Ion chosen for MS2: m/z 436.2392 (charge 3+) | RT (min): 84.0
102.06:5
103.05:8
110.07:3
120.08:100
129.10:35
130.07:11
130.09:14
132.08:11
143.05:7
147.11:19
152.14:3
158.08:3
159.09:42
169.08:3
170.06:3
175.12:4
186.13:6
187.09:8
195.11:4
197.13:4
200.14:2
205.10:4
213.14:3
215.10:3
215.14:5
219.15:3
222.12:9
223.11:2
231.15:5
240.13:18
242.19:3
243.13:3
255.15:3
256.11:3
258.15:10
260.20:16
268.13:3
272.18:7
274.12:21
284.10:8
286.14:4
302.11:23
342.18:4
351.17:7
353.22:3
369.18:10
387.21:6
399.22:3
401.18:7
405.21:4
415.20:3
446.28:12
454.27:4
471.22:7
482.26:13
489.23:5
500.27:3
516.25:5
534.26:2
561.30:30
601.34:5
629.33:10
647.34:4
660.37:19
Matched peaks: 147.11 (y1); 260.20 (y2); 446.28 (y3); 561.30 (y4); 660.37 (y5); 258.15 (b2); 500.27 (b4); 647.34 (b5); 129.10 (y1-H2O); 130.09 (y1-NH3); 242.19 (y2-H2O); 240.13 (b2-H2O); 369.18 (b3-H2O); 482.26 (b4-H2O); 629.33 (b5-H2O); 102.06 (a1); 215.10 (internal VD); 215.14 (internal EL-CO); 243.13 (internal EL); 274.12 (internal DW-CO); 302.11 (internal DW); 401.18 (internal VDW); 415.20 (internal DWL); 120.08 (immonium F); 159.09 (immonium W)
Best hit: EKELFVDWLK [0.99]
Modifications: none | Molecular formula: C63H95N13O17 | Calculated mass: 1305.6969 Da | Matched intensity: 69% | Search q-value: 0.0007 | Protein: Barrier-to-autointegration factor 1 (Bma-baf-1, A0A0K0J385) | Residues: 56-65 | Taxon: Brugia malayi | Residues whose order the peaks leave open: E1-K2, E3-L4

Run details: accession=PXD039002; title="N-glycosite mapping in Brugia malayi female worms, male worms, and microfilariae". Material from Brugia malayi was analysed. Sample conditions: material: microfilariae; time: microfilariae; treatment: PNGase F deglycosylation in 18O water; extract: total tryptic peptides (no enrichment). The digest was prepared with trypsin. Mass spectrometer Q Exactive, fragmentation HCD.